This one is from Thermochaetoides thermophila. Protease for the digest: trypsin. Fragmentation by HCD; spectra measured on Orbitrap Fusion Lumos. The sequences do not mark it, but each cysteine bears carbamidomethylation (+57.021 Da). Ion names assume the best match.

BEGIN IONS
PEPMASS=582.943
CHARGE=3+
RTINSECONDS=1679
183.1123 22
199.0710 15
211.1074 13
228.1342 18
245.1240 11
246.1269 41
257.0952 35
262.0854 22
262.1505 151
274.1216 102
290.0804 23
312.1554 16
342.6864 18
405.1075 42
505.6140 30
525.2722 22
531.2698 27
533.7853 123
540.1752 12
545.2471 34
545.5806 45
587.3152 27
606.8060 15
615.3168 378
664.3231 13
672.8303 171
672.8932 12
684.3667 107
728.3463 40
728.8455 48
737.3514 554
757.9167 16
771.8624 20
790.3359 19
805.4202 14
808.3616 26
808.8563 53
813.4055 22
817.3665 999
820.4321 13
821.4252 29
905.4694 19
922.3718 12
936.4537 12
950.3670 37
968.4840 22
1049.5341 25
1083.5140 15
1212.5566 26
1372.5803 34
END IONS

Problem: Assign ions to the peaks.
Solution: 262.15 (y2 +SR) | 587.32 (y5 +PVE) | 684.37 (y6 +P) | 342.69 (y6^2+) | 813.41 (y7 +E) | 533.79 (y9^2+ +PR) | 615.32 (y10^2+ +Y) | 672.83 (y11^2+ +D) | 737.35 (y12^2+ +E) | 817.37 (y13^2+ +C) | 545.25 (y13^3+) | 274.12 (b2 +IC) | 245.12 (y2-NH3) | 1049.53 (y9-NH3) | 525.27 (y9-NH3^2+) | 606.81 (y10-NH3^2+) | 664.32 (y11-NH3^2+) | 728.35 (y12-H2O^2+) | 808.36 (y13-H2O^2+) | 808.86 (y13-NH3^2+) | 246.13 (a2) | 262.09 (int(CE-CO)) | 290.08 (int(CE)) | 405.11 (int(CED)) | 545.58 (y13^3+ iso1) | 728.85 (y12-H2O^2+ iso1)

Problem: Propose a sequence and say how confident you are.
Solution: ICEDYPREPPVESR
Confidence in the match: 99%